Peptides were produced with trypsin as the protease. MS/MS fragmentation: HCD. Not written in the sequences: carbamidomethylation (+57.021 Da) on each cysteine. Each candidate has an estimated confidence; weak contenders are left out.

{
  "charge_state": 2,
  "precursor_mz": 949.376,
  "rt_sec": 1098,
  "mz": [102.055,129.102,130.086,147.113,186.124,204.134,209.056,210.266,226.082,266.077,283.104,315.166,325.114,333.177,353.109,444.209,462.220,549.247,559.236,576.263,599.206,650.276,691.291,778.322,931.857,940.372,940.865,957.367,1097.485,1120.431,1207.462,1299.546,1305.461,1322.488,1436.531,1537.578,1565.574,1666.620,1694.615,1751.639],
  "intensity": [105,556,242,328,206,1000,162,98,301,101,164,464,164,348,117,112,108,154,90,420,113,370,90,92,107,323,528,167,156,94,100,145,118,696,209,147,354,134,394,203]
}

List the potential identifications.
[-17.0265]-QNGSNDSDRYSDNEEGK
Certainty: 0.99

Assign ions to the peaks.
102.055 [E immonium], 129.102 [y1-H2O+], 130.086 [y1-NH3+], 147.113 [y1+], 186.124 [y2-H2O+], 204.134 [y2+], 209.056 [b2-NH3+], 226.082 [b2+], 266.077 [b3-NH3+], 283.104 [b3+], 315.166 [y3-H2O+], 333.177 [y3+], 353.109 [b4-NH3+], 444.209 [y4-H2O+], 462.220 [y4+], 549.247 [y9++], 559.236 [y5-NH3+], 576.263 [y5+], 599.206 [b6+], 650.276 [y11++], 691.291 [y6+], 778.322 [y7+], 940.372 [prec-H2O++], 940.865 [prec-NH3++], 957.367 [b9+], 1097.485 [y9+], 1120.431 [b10+], 1207.462 [b11+], 1299.546 [y11+], 1305.461 [b12-NH3+], 1322.488 [b12+], 1436.531 [b13+], 1537.578 [a14+], 1565.574 [b14+], 1666.620 [a15+], 1694.615 [b15+], 1751.639 [b16+]

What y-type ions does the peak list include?
y1, y2, y3, y4, y5, y6, y7, y9 and y11.